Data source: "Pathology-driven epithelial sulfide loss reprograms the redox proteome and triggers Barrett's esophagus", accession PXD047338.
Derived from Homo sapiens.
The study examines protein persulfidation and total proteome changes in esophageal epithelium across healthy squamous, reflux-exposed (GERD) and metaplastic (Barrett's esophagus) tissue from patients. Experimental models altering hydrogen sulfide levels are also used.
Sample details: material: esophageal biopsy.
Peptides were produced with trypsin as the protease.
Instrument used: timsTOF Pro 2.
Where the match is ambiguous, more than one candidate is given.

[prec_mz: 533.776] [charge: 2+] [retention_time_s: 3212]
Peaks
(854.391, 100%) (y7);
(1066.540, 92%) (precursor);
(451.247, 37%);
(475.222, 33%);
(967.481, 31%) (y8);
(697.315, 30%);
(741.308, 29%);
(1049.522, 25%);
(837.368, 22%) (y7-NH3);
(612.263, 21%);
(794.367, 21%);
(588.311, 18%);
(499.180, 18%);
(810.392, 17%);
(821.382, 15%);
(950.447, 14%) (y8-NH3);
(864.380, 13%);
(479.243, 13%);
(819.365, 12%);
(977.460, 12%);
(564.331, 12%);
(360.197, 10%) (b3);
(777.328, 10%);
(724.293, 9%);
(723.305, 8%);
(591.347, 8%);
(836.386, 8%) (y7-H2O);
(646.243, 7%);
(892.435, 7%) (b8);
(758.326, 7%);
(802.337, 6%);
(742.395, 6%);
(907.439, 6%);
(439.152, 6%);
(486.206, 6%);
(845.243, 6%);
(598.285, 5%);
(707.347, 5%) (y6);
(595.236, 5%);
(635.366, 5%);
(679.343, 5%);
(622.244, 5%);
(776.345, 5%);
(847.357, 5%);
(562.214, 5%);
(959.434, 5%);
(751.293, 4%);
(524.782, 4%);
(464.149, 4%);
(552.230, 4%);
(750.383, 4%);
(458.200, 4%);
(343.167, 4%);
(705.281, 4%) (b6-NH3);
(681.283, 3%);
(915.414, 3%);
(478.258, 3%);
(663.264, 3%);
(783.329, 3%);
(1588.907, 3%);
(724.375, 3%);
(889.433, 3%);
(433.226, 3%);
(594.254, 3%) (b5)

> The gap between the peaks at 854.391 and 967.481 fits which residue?
The separation is 113.090, consistent with leucine or isoleucine (L/I) at residue mass 113.084.

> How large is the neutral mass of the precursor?
(m/z − 1.00728) × 2 = 1065.537 Da.

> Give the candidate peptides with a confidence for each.
VLM[Oxidation]SM[Oxidation]QGLR - 90%